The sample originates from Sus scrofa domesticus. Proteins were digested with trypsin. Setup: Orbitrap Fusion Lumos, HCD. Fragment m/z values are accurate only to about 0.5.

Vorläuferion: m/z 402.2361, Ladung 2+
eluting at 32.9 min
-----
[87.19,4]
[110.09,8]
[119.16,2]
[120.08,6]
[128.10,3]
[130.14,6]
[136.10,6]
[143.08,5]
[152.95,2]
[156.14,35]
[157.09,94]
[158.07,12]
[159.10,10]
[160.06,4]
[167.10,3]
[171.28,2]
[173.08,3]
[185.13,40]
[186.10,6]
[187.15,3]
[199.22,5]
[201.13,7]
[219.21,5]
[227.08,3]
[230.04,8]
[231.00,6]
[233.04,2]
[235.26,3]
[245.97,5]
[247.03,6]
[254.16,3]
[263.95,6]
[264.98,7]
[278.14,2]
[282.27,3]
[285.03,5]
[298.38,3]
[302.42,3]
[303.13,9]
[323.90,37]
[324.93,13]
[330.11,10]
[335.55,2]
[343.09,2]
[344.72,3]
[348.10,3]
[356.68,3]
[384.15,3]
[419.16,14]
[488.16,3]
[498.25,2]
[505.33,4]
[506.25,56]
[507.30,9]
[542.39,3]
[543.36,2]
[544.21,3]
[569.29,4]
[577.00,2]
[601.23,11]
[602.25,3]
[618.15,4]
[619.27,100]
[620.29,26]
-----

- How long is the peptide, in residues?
  Residue count: 7.

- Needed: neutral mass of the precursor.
  Applying (m/z − 1.00728) × 2 yields 802.458 Da.

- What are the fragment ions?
  y2 +YR(+10.01) = 348.10, y3 +A = 419.16, y4 +S = 506.25, y5 +L = 619.27, y2-H2O = 330.11, a2 = 157.09, y1 or b2 = 185.13, b6-H2O or y5-H2O = 601.23, Imm-Y = 136.10, y4 isotope = 507.30, y5 isotope = 620.29

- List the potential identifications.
    AILSAYR(+10.01) (confidence 0.98)

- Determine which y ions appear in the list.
  y2, y3, y4 and y5.

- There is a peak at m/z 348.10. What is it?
  For m/z 348.10, the assignment is y2: the last 2 residues (YR), charge 1+.

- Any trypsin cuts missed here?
  Count: 0.